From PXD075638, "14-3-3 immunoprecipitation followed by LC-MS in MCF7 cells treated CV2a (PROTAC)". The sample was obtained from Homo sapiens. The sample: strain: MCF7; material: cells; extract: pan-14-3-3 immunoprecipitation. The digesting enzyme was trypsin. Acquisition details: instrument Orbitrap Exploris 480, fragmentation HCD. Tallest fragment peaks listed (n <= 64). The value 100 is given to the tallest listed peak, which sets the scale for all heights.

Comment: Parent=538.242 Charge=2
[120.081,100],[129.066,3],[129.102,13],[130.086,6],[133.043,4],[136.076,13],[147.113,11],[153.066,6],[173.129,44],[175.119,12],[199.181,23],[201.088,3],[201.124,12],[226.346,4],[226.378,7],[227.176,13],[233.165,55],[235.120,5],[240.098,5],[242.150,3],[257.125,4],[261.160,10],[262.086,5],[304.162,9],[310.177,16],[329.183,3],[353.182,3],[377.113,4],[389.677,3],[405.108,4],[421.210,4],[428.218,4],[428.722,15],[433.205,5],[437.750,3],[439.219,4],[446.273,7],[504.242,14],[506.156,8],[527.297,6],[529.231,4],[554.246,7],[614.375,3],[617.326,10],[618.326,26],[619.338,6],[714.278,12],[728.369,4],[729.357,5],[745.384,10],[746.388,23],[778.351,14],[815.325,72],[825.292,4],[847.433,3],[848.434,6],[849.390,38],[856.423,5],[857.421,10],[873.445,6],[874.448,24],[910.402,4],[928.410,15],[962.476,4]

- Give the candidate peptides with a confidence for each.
  FLTC(+57.02)DEYK
Assignment confidence: 0.99
Next best: none

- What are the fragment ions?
  120.081 -> imm. F, 815.325 -> y6, 233.165 -> a2, 310.177 -> y2, 928.410 -> y7, 129.102 -> y1-H2O, 136.076 -> imm. Y, 714.278 -> y5, 147.113 -> y1, 261.160 -> b2, 506.156 -> int TC(+57.02)DE, 554.246 -> y4, 130.086 -> y1-NH3, 262.086 -> int TC(+57.02), 377.113 -> int TC(+57.02)D, 133.043 -> imm. C(cam), 439.219 -> y3, 421.210 -> y3-H2O, 910.402 -> y7-H2O, 405.108 -> int C(+57.02)DE

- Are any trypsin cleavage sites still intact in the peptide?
  No, none.